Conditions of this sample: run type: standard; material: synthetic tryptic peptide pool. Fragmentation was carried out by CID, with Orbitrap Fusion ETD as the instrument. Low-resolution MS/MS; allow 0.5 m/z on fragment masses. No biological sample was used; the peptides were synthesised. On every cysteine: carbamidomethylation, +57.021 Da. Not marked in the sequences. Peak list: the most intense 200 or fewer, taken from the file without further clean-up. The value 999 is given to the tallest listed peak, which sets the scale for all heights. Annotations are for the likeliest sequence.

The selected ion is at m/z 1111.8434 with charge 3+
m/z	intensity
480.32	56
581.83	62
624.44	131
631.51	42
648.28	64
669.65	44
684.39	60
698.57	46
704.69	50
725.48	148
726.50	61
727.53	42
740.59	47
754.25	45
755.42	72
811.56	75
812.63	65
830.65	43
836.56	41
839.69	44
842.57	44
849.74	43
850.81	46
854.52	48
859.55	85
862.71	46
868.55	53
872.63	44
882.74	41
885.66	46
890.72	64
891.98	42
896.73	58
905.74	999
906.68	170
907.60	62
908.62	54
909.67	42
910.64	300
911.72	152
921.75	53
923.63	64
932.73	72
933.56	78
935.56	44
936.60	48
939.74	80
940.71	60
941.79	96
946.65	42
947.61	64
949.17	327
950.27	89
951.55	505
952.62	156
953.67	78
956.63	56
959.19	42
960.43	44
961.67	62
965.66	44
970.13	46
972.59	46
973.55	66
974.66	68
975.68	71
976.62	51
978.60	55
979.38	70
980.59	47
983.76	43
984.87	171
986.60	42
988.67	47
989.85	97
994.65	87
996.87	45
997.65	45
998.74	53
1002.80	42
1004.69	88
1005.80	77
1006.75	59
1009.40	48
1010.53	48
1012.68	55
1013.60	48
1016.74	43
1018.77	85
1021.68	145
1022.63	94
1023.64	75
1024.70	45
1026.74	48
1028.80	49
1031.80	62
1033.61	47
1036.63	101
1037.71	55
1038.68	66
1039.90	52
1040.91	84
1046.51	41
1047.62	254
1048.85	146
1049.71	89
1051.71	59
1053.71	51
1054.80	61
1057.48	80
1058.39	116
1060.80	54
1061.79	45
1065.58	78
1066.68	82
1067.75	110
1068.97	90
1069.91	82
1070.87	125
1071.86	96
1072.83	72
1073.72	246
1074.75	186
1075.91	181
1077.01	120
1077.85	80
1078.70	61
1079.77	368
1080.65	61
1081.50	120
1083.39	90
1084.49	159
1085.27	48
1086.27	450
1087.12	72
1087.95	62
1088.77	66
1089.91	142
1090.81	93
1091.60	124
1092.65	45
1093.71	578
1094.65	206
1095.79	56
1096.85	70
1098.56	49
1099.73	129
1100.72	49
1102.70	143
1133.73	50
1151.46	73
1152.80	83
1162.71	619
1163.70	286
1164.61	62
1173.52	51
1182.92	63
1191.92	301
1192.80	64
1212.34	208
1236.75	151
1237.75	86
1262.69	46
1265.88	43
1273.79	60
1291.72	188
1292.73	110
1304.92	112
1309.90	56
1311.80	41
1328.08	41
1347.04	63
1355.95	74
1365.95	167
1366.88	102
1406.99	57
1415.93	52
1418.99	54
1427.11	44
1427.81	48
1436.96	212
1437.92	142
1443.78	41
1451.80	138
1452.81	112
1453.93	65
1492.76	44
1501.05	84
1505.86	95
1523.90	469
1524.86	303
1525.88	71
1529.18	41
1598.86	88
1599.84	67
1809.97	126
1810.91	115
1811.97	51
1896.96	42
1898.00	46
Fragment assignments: 480.32 (y_4), 624.44 (y_6 +GS), 725.48 (y_7 +T), 854.52 (y_8 +E), 951.55 (y_9 +P), 1065.58 (y_10 +N), 1162.71 (y_11 +P), 1291.72 (y_12 +E), 1451.80 (y_13 +C), 1598.86 (y_14 +F), 905.74 (y_16(2+) +PN(+0.98)), 698.57 (b_6), 811.56 (b_7 +L), 910.64 (b_8 +V), 1073.72 (b_9 +Y), 1236.75 (b_10 +Y), 1365.95 (b_11 +E), 1436.96 (b_12 +A), 1523.90 (b_13 +S), 1191.92 (b_20(2+)), 836.56 (y_8-H2O), 1047.62 (y_10-H2O), 1505.86 (b_13-H2O), 859.55 (b_15-H2O(2+)), 911.72 (b_8 isotope), 952.62 (y_9 isotope), 1074.75 (b_9 isotope), 1163.70 (y_11 isotope), 1237.75 (b_10 isotope), 1292.73 (y_12 isotope), 1366.88 (b_11 isotope), 1437.92 (b_12 isotope), 1452.81 (y_13 isotope), 1524.86 (b_13 isotope), 1599.84 (y_14 isotope)
Shortlist:
  VPTERDLVYYEASPN(+0.98)FCEPNPETGSFGTR, probability 0.50
  VPTERDLVYYEASPNFCEPNPETGSFGTR selected as M+1, probability 0.25
  VPTER(+0.98)DLVYYEASPNFCEPNPETGSFGTR, probability 0.05